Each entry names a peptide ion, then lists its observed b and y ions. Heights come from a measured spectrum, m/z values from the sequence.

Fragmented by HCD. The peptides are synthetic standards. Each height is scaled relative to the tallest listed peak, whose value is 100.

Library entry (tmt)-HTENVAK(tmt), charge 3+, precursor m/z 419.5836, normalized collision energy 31
184.118	4	b1(2+)
234.642	9	b2(2+)
299.163	20	b3(2+)
356.185	58	b4(2+)
367.229	26	b1
376.276	47	y1
405.719	4	b5(2+)
447.313	100	y2
468.277	9	b2
546.381	12	y3
597.319	15	b3
660.424	13	y4
711.362	31	b4

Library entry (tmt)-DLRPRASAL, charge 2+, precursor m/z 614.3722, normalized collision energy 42
132.102	4	y1
203.139	5	y2
345.197	30	b1
385.735	34	y7(2+)
434.272	5	b5(2+)
442.277	69	y8(2+)
458.281	3	b2
469.790	2	b6(2+)
513.306	3	b7(2+)
517.309	1	y5
548.825	9	b8(2+)
614.362	100	y6
711.435	2	b4
770.463	5	y7
883.547	12	y8

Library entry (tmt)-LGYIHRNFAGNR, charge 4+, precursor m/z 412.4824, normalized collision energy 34
175.119	15	y1
289.162	2	y2
323.866	3	b6(3+)
324.502	15	y8(3+)
343.254	11	b1
346.183	31	y3
361.880	8	b7(3+)
400.276	59	b2
407.245	2	b5(2+)
410.903	4	b8(3+)
417.220	14	y4
417.720	20	y7(2+)
434.582	1	b9(3+)
485.295	5	b6(2+)
486.250	100	y8(2+)
542.317	13	b7(2+)
542.792	22	y9(2+)
563.339	52	b3
615.851	3	b8(2+)
624.323	1	y10(2+)
652.834	5	y11(2+)
676.423	6	b4
678.332	7	y6